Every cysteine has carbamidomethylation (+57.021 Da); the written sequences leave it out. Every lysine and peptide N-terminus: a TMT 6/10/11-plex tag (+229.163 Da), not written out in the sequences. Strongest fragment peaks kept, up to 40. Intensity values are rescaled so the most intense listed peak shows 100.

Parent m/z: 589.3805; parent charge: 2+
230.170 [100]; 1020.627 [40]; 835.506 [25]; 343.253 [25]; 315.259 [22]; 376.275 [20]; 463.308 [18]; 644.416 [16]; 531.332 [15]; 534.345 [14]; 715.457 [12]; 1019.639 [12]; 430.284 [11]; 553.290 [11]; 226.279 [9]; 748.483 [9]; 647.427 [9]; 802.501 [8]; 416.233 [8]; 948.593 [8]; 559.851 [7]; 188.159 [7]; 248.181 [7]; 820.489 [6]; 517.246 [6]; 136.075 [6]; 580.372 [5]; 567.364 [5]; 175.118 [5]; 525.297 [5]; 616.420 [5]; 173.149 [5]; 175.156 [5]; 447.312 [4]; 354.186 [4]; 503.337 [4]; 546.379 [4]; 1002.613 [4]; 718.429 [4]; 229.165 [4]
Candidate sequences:
#1 LSTLASK (confidence 99%)
PTMs: only the fixed ones
Chemical formula: C47[13C]8H98N10[15N]2O15
Calculated mass: 1176.7484 Da
Intensity explained: 63%
Bonds covered: 6 of 6
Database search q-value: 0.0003
Source protein: Protein CIP2A (CIP2A, Q8TCG1)
Residues: 630-636
Residues the ladder does not order: none
Peak annotations:
230.170 [100] "tag ion"; 1020.627 [40] "?"; 835.506 [25] "y6"; 343.253 [25] "b1"; 315.259 [22] "a1"; 376.275 [20] "y1"; 463.308 [18] "y2"; 644.416 [16] "b4"; 531.332 [15] "b3"; 534.345 [14] "y3"; 715.457 [12] "b5"; 1019.639 [12] "?"; 430.284 [11] "b2"; 553.290 [11] "?"; 226.279 [9] "?"; 748.483 [9] "y5"; 647.427 [9] "y4"; 802.501 [8] "?"; 416.233 [8] "?"; 948.593 [8] "?"; 559.851 [7] "?"; 188.159 [7] "?"; 248.181 [7] "?"; 820.489 [6] "?"; 517.246 [6] "?"; 136.075 [6] "?"; 580.372 [5] "precursor-H2O²⁺"; 567.364 [5] "?"; 175.118 [5] "?"; 525.297 [5] "?"; 616.420 [5] "a4"; 173.149 [5] "?"; 175.156 [5] "?"; 447.312 [4] "?"; 354.186 [4] "?"; 503.337 [4] "a3"; 546.379 [4] "?"; 1002.613 [4] "?"; 718.429 [4] "?"; 229.165 [4] "?"

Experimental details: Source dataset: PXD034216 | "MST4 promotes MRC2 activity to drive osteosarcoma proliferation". Organism of origin: Homo sapiens. The sample: strain: SaOS-2; material: osteosarcoma cells; tmt mix: MST4 overexpression and empty vector control, three replicates each. Protein digestion was performed with trypsin. Mass spectrometer: Orbitrap Fusion. Fragmentation method: HCD.